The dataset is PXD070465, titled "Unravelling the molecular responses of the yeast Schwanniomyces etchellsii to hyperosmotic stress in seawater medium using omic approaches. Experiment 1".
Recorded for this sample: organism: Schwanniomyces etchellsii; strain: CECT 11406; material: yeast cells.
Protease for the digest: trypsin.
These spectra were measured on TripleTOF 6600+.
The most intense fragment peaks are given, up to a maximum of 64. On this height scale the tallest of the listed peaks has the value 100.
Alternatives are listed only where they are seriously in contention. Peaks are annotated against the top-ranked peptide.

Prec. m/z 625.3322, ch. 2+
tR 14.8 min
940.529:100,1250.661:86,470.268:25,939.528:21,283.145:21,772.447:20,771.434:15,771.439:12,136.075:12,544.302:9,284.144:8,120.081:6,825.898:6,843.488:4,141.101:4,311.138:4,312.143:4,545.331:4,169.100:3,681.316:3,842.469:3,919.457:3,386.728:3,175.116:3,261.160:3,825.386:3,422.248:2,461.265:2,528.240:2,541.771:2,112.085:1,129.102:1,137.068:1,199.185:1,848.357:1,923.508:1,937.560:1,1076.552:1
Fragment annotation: 175.116: y1 +R, 545.331: y4 +KLE, 771.434: y6 +PE, 842.469: y7 +A, 939.528: y8 +P, 470.268: y8++, 311.138: b2 +YF, 461.265: y8-H2O++, 283.145: a2, 112.085: Imm-R-NH3, 120.081: Imm-F, 136.075: Imm-Y
Proposed peptide: YFPAPEKLER
Conf.: 99%
Theoretical neutral mass: 1248.6503 Da | Error: -0.3 ppm | Explained intensity: 29% | Backbone bonds with an ion: 5 of 9 | Stretches of unproven order: Y1-F2, P5-E6, K7-E9